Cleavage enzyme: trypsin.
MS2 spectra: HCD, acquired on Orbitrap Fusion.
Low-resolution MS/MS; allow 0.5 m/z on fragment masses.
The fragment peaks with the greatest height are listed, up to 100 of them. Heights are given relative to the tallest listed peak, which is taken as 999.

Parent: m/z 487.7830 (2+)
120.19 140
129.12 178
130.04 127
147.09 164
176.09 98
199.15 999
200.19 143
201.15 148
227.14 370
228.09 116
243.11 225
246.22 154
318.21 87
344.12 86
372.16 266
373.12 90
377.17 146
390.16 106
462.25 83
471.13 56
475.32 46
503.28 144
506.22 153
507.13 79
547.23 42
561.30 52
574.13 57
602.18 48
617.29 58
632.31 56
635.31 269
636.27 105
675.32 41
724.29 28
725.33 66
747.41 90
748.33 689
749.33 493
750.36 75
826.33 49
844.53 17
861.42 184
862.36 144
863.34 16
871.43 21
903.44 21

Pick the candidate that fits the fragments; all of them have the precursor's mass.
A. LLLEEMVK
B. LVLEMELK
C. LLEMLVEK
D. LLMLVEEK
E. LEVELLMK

Selected: A, LLLEEMVK. b and y ions with a match: 9 for A, 2 for B, 4 for C, 6 for D and 4 for E.

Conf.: 0.99
Ion assignments: 147.09 y1; 246.22 y2; 377.17 y3; 506.22 y4; 635.31 y5; 318.21 y5^2; 748.33 y6; 861.42 y7; 227.14 b2; 129.12 y1-H2O; 617.29 y5-H2O; 844.53 y7-NH3; 199.15 a2; 636.27 y5 iso1